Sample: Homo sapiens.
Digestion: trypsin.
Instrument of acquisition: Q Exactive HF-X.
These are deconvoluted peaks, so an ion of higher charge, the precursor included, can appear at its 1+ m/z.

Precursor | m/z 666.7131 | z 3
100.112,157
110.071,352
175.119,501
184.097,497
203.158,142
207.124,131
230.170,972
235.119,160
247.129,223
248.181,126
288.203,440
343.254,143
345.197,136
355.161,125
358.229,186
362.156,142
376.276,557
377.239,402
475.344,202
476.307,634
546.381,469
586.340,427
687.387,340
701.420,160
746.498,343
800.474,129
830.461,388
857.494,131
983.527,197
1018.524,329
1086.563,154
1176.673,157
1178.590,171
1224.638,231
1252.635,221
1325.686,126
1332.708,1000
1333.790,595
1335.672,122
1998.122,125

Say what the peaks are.
110.071: H immonium; 230.170: whole tag; 355.161: internal PQE; 376.276: y1; 377.239: b1; 475.344: y2; 476.307: b2; 546.381: y3; 701.420: b4; 746.498: y5; 830.461: b5; 1018.524: b7; 1224.638: a9; 1252.635: b9; 1335.672: b10-H2O; 1998.122: p

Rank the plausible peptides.
(+229.16)-FVPQEMGPHTVAVK(+229.16)
P(correct): 99%

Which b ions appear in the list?
b1, b2, b4, b5, b7 and b9.

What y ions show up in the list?
y1, y2, y3 and y5.